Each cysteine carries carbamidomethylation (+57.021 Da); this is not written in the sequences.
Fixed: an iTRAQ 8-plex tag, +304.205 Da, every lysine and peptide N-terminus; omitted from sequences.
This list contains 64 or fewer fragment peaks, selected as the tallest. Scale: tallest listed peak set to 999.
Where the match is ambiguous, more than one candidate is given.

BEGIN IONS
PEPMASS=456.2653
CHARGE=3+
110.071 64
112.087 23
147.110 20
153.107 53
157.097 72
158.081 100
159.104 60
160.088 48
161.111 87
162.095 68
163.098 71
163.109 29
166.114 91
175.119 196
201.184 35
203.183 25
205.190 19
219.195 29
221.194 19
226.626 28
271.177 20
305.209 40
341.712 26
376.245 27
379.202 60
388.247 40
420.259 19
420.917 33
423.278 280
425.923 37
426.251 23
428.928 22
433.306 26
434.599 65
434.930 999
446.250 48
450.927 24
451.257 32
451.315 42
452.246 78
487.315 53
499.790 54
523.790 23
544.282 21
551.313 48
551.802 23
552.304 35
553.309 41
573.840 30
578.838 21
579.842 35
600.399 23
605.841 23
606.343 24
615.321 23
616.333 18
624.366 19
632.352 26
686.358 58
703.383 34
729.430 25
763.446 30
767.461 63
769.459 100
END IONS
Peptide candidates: {"M(ox)VLAATERR": "probable, 90%"}
Chemical formula: C50[13C]7H103N18[15N]O17S
Calculated mass: 1365.7705 Da
Mass error: +2.6 ppm
Intensity explained: 43%
Bond coverage: 6 of 8
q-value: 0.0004
Source protein: Nicotinate phosphoribosyltransferase (PTTT1_LOCUS23215, A0A8J9X3K5)
Residues: 161-169
Residues whose order the peaks leave open: A5-E7
Explained peaks: 112.087 R-NH3 immonium, 166.114 y2 2+, 175.119 y1, 434.930 p-CH4SO 3+, 452.246 b1, 487.315 b2-CH4SO, 544.282 y4-NH3, 551.313 b2, 600.399 b3-CH4SO, 615.321 y5-NH3, 632.352 y5, 686.358 y6-NH3, 703.383 y6

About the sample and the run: Organism(s): Phaeodactylum tricornutum. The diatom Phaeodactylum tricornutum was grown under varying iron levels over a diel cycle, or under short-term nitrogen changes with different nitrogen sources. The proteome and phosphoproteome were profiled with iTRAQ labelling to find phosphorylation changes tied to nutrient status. Recorded for this sample: material: cells. Protein digestion was performed with trypsin. The data come from LTQ Orbitrap Velos.